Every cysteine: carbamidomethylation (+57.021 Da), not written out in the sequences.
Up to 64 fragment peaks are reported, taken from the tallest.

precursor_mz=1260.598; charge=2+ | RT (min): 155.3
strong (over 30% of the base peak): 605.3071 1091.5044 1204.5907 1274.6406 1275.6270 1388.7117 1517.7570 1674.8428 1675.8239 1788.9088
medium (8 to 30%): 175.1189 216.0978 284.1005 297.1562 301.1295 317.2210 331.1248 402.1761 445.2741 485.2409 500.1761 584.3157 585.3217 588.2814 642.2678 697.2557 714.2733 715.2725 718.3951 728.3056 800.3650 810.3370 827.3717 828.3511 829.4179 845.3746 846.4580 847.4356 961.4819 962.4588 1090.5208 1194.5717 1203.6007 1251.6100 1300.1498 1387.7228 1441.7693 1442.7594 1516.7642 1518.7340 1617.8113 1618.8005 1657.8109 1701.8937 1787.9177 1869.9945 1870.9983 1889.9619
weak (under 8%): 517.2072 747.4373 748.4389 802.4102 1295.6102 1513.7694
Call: WNTDNTLGTEIAIEDQ[Deamidated]ICQGLK - highly likely
Monoisotopic mass: 2519.1850 Da
Share of listed intensity explained: 61%
Observed mass: 2519.181 Da
Stretches of unproven order: W1-N2, G20-K22
Peak labels: 317.2210 (y3), 445.2741 (y4), 605.3071 (y5), 718.3951 (y6), 847.4356 (y7), 962.4588 (y8), 1091.5044 (y9), 1204.5907 (y10), 1275.6270 (y11), 1388.7117 (y12), 1517.7570 (y13), 1618.8005 (y14), 1675.8239 (y15), 1788.9088 (y16), 1889.9619 (y17), 301.1295 (b2), 402.1761 (b3), 517.2072 (b4), 845.3746 (b7), 588.2814 (y5-NH3), 1657.8109 (y15-H2O), 829.4179 (y15-H2O++), 284.1005 (b2-NH3), 500.1761 (b4-NH3), 715.2725 (b6-NH3), 827.3717 (b7-H2O), 828.3511 (b7-NH3), 1251.6100 (prec-H2O++), 216.0978 (internal-NT), 331.1248 (internal-NTD)

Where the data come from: The sample comes from Mus musculus. Conditions of this sample: genotype: wild type. The protease used was trypsin. MS instrument: Q Exactive Plus | fragmentation: HCD.